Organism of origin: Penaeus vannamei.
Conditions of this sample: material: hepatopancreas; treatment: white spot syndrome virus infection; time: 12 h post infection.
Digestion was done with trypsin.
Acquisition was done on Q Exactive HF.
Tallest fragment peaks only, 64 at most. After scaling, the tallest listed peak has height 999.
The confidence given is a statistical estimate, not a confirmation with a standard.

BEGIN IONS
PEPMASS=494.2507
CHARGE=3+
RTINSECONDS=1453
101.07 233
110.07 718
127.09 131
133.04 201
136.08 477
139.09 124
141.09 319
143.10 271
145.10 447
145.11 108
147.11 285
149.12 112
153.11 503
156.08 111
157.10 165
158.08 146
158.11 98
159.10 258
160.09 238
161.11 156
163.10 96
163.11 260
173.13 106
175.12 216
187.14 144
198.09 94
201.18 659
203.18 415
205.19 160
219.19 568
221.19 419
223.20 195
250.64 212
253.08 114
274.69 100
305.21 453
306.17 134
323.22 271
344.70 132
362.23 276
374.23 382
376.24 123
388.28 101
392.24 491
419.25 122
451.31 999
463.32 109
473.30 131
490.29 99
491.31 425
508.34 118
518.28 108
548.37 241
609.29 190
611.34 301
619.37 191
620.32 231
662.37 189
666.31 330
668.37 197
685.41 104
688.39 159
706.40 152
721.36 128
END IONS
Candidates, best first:
1. (+304.21)-GC(+57.02)SGFGC(+57.02)K(+304.21) (98%)
Share of listed intensity explained: 20% | Bond coverage: 6 of 7 | Protein match: Uncharacterized protein (C7M84_006141, A0A3R7PS80) | Position in protein: 187-194 | Species: Penaeus vannamei | Precursor neutral mass: 1479.730 Da | Order not fixed by the main ion series: C2-S3
Assigned peaks:
imm C(cam)	133.04
whole tag	305.21
y2++	306.17
b1	362.23
y1	451.31
b3	609.29
y2	611.34
b4	666.31
y3	668.37